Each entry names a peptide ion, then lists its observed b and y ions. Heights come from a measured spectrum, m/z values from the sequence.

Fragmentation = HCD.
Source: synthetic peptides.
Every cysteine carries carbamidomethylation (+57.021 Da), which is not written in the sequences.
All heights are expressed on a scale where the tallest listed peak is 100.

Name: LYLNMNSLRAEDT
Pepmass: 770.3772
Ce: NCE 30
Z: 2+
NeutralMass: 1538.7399
mz: [120.066, 235.092, 277.155, 390.239, 504.282, 591.273, 635.322, 704.357, 710.848, 791.389, 905.432, 1036.473, 1105.582, 1150.516, 1263.600, 1305.662, 1426.663]
int: [14, 11, 100, 8, 9, 20, 6, 13, 3, 24, 58, 38, 6, 77, 57, 5, 6]
assignment: ["y1", "y2", "b2", "b3", "b4", "y5", "b5", "y6", "b12++", "y7", "y8", "y9", "b9", "y10", "y11", "b11", "y12"]

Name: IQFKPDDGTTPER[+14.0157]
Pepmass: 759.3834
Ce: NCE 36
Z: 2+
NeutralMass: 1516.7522
mz: [189.135, 242.150, 389.218, 415.230, 501.230, 516.278, 565.278, 638.812, 674.347, 789.374, 904.401, 1001.453, 1129.548, 1276.617]
int: [11, 42, 4, 4, 5, 2, 9, 1, 31, 17, 7, 100, 8, 11]
assignment: ["y1", "b2", "b3", "y3", "y9++", "y4", "y10++", "y11++", "y6", "y7", "y8", "y9", "y10", "y11"]

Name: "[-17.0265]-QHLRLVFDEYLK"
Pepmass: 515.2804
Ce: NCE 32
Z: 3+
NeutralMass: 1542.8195
mz: [147.113, 249.098, 259.645, 260.197, 316.187, 362.182, 365.722, 407.703, 423.260, 439.256, 496.769, 518.283, 552.303, 561.291, 591.830, 631.367, 648.372, 667.330, 730.436, 814.398, 877.504, 913.467, 992.531, 1121.574, 1284.637]
int: [44, 54, 100, 28, 69, 10, 11, 6, 19, 3, 21, 82, 25, 9, 28, 76, 27, 36, 39, 77, 5, 8, 12, 25, 5]
assignment: ["y1", "b2", "b4++", "y2", "b5++", "b3", "b6++", "y6++", "y3", "b7++", "b8++", "b4", "y4", "b9++", "y9++", "b5", "y10++", "y5", "b6", "y6", "b7", "y7", "b8", "b9", "b10"]

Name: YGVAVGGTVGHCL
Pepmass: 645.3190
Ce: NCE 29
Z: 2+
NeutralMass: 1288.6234
mz: [132.102, 221.092, 292.133, 320.160, 391.198, 429.191, 486.213, 490.266, 585.281, 686.329, 743.350, 800.372, 899.440, 970.477, 1126.567]
int: [9, 38, 13, 51, 43, 12, 17, 7, 10, 6, 18, 100, 40, 45, 6]
assignment: ["y1", "b2", "y2", "b3", "b4", "y3", "y4", "b5", "y5", "y6", "y7", "y8", "y9", "y10", "y12"]

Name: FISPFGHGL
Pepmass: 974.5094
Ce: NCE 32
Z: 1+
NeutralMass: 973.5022
mz: [261.160, 326.182, 383.204, 530.272, 627.325, 649.334, 714.357, 786.393, 843.415]
int: [6, 67, 41, 12, 100, 7, 57, 29, 9]
assignment: ["b2", "y3", "y4", "y5", "y6", "b6", "y7", "b7", "b8"]

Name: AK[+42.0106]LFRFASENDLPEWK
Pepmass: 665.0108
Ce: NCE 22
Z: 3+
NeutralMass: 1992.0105
mz: [147.113, 242.150, 329.705, 333.192, 355.234, 403.240, 438.758, 451.224, 462.235, 482.274, 515.746, 546.795, 559.287, 603.817, 658.404, 661.330, 668.314, 672.372, 717.872, 746.365, 787.398, 805.472, 819.899, 830.920, 876.441, 901.441, 923.960, 961.494, 963.541, 1030.484, 1092.584, 1117.516, 1321.654, 1434.738]
int: [3, 31, 2, 8, 9, 5, 12, 3, 1, 7, 2, 8, 33, 6, 2, 30, 1, 12, 11, 7, 8, 2, 34, 3, 100, 13, 2, 2, 5, 3, 5, 10, 2, 2]
assignment: ["y1", "b2", "b5++", "y2", "b3", "b6++", "b7++", "y7++", "y3", "b8++", "y8++", "b9++", "y4", "b10++", "b5", "b11++", "y11++", "y5", "b12++", "y12++", "y6", "b6", "y13++", "b14++", "y14++", "y7", "b15++", "y15++", "b8", "y8", "b9", "y9", "b11", "b12"]

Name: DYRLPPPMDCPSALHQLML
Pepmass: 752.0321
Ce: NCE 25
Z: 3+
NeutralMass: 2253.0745
mz: [132.102, 263.142, 323.171, 371.698, 376.226, 420.224, 435.199, 485.744, 505.279, 543.258, 548.283, 585.294, 623.273, 641.344, 645.336, 742.388, 754.428, 805.380, 825.465, 853.907, 875.906, 912.497, 939.935, 970.482, 988.499, 996.477, 1009.550, 1061.997, 1085.508, 1169.581, 1245.539, 1284.608]
int: [35, 51, 33, 54, 4, 48, 7, 12, 54, 31, 47, 22, 40, 8, 22, 8, 7, 7, 7, 7, 7, 8, 38, 21, 8, 100, 60, 40, 35, 7, 18, 5]
assignment: ["y1", "y2", "b5++", "b6++", "y3", "b7++", "b3", "b8++", "y9++", "b9++", "b4", "y10++", "b10++", "y5", "b5", "b6", "y6", "y14++", "y7", "y15++", "b15++", "y8", "b16++", "b8", "y17++", "b17++", "y9", "b18++", "b9", "y10", "b10", "y11"]

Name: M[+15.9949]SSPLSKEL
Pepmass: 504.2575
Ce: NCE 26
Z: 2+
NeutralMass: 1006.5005
mz: [132.102, 235.075, 261.145, 322.107, 343.708, 374.189, 387.224, 389.239, 419.159, 438.710, 476.271, 532.244, 589.356, 619.276, 686.408, 747.371, 773.440, 860.472, 876.413]
int: [17, 77, 5, 19, 13, 2, 4, 11, 2, 27, 26, 6, 5, 4, 100, 8, 37, 14, 18]
assignment: ["y1", "b2", "y2", "b3", "y6++", "b7++", "y7++", "y3", "b4", "b8++", "y4", "b5", "y5", "b6", "y6", "b7", "y7", "y8", "b8"]

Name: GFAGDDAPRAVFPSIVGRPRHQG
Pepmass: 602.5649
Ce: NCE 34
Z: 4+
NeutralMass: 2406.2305
mz: [205.097, 276.134, 341.157, 592.004, 594.311, 602.339, 615.683, 654.026, 675.873, 692.368, 711.375, 725.407, 735.054, 735.387, 750.412, 760.926]
int: [14, 2, 2, 3, 5, 36, 16, 14, 3, 5, 39, 2, 86, 100, 2, 3]
assignment: ["b2", "b3", "y3", "y16+++", "y5", "y11++", "y17+++", "y18+++", "y12++", "y19+++", "y20+++", "y13++", "y21+++", "b21+++", "y6", "y14++"]

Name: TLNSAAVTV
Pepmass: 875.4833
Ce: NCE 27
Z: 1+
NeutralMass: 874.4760
mz: [215.139, 219.134, 318.202, 329.182, 389.239, 416.214, 460.277, 487.251, 547.309, 558.288, 657.357, 661.352, 758.404]
int: [9, 9, 2, 33, 2, 16, 4, 32, 2, 100, 67, 4, 27]
assignment: ["b2", "y2", "y3", "b3", "y4", "b4", "y5", "b5", "y6", "b6", "b7", "y7", "b8"]

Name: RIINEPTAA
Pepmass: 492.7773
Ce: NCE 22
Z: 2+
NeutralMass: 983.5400
mz: [161.092, 262.140, 270.192, 313.685, 359.193, 362.211, 383.277, 412.735, 448.253, 488.235, 497.319, 602.278, 626.362, 723.415, 824.462, 895.500]
int: [56, 3, 3, 6, 37, 9, 10, 39, 20, 3, 11, 3, 96, 4, 100, 14]
assignment: ["y2", "y3", "b2", "b5++", "y4", "b6++", "b3", "b7++", "b8++", "y5", "b4", "y6", "b5", "b6", "b7", "b8"]

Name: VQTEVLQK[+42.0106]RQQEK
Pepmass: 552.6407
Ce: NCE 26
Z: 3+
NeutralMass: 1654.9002
mz: [228.134, 329.182, 493.773, 550.315, 599.849, 664.370, 714.894, 778.923]
int: [11, 1, 2, 6, 5, 11, 100, 14]
assignment: ["b2", "b3", "y7++", "y8++", "y9++", "y10++", "y11++", "y12++"]

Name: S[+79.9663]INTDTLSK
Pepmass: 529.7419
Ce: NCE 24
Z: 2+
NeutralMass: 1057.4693
mz: [147.113, 234.145, 281.090, 347.229, 389.701, 446.243, 448.277, 563.304, 664.351, 778.394, 891.478]
int: [5, 10, 4, 3, 11, 1, 6, 13, 40, 100, 4]
assignment: ["y1", "y2", "b2", "y3", "y7++", "y8++", "y4", "y5", "y6", "y7", "y8"]

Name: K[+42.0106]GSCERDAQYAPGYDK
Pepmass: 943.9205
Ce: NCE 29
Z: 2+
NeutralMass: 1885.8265
mz: [147.113, 262.140, 425.203, 482.225, 537.735, 579.277, 619.267, 650.314, 654.786, 813.378, 870.868, 875.368, 946.405, 1074.463, 1237.527, 1308.564, 1625.701, 1740.728]
int: [6, 13, 8, 8, 10, 100, 7, 20, 5, 5, 2, 5, 2, 12, 24, 92, 3, 2]
assignment: ["y1", "y2", "y3", "y4", "b9++", "y5", "b10++", "y6", "b11++", "y7", "b15++", "b7", "b8", "b9", "b10", "b11", "b14", "b15"]